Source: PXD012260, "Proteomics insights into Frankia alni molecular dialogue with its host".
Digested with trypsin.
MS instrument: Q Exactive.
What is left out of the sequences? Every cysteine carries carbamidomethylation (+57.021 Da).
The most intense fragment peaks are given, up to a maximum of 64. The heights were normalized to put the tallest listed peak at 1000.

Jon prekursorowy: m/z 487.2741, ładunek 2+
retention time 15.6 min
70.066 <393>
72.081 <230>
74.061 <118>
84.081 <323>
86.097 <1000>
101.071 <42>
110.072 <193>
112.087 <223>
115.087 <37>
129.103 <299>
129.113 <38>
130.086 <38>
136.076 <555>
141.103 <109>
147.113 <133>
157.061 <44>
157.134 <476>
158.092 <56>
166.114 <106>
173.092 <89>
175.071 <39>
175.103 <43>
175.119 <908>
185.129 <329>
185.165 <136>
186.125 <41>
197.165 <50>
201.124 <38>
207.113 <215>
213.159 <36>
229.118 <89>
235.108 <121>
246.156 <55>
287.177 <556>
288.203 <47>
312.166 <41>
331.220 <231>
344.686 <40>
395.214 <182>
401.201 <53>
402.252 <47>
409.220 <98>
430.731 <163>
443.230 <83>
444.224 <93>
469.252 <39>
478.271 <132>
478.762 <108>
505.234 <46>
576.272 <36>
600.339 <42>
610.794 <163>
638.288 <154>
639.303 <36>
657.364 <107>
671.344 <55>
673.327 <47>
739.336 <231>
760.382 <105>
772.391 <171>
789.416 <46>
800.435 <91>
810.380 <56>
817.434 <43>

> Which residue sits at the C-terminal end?
That is arginine (R).

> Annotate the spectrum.
y1 175.119, y2 331.220, y4(2+) 287.177, y5(2+) 344.686, y6 789.416, y6(2+) 395.214, y7(2+) 430.731, b2 185.129, b4 401.201, y1-17 158.092, y3-17 443.230, y5-17 671.344, y6-17 772.391, a2 157.134, p-18(2+) 478.271, p-17(2+) 478.762, int(AT) 173.092, int(DI-28) 201.124, int(DI) 229.118, imm. T 74.061, imm. L/I 86.097, imm. R-17 112.087, imm. R 129.113

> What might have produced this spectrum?
#1 LATDIERR - 99%